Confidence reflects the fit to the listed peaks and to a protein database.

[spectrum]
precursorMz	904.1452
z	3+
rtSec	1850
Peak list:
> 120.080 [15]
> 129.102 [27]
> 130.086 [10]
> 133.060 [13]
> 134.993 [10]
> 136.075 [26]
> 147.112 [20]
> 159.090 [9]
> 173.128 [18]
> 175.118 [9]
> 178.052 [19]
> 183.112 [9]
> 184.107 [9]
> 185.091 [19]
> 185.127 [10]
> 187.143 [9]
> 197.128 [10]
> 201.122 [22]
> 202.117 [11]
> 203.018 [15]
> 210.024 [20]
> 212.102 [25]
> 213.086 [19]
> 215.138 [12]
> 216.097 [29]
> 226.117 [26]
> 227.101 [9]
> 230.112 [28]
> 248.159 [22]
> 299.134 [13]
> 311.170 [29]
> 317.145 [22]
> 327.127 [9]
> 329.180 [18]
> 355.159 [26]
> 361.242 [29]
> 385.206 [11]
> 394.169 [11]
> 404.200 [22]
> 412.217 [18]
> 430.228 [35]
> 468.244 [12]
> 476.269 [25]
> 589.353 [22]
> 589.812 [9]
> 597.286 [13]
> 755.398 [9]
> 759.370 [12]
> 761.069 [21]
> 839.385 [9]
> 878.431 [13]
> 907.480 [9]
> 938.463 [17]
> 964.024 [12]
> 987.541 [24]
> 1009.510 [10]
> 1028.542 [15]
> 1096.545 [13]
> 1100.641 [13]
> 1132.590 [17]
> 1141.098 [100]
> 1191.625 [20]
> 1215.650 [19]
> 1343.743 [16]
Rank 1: LSQTPQELENQVKDLGNQVLDLTK
Match probability: 99%
Modified residues: none
Calculated monoisotopic mass: 2709.4185 Da
Mass error: -1.7 ppm
Bond coverage: 14 of 23
Organism: Mus musculus
Order not fixed by the main ion series: L1-S2, P5-Q6, E9-V12, D14-L15, G16-V19
Fragment matches:
y(1) 147.112
y(2) 248.159
y(3) 361.242
y(4) 476.269
y(5) 589.353
y(9) 987.541
y(11) 1215.650
y(12) 1343.743
y(16) 2+ 907.480
y(17) 2+ 964.024
y(18) 2+ 1028.542
y(20) 2+ 1141.098
y(21) 2+ 1191.625
b(2) 201.122
b(3) 329.180
b(4) 430.228
y(1)-H2O 129.102
y(1)-NH3 130.086
y(20)-NH3 2+ 1132.590
b(2)-H2O 183.112
b(3)-H2O 311.170
b(4)-H2O 412.217
a(2) 173.128
int. LT-CO 187.143
int. LT-H2O 197.128
int. QT-CO 202.117
int. QT-H2O 212.102
int. LT 215.138
int. SQ 216.097
int. PQ 226.117
int. QT 230.112
int. SQT-H2O 299.134
int. SQT 317.145
int. PQE 355.159
int. PQEL 468.244
int. PQELE 597.286

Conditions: The sample was taken from Mus musculus. Sample conditions: material: testis lysate; treatment: control immunoprecipitation with rabbit IgG. Proteolysis was carried out with trypsin. Instrument: LTQ Orbitrap Elite; fragmentation: HCD.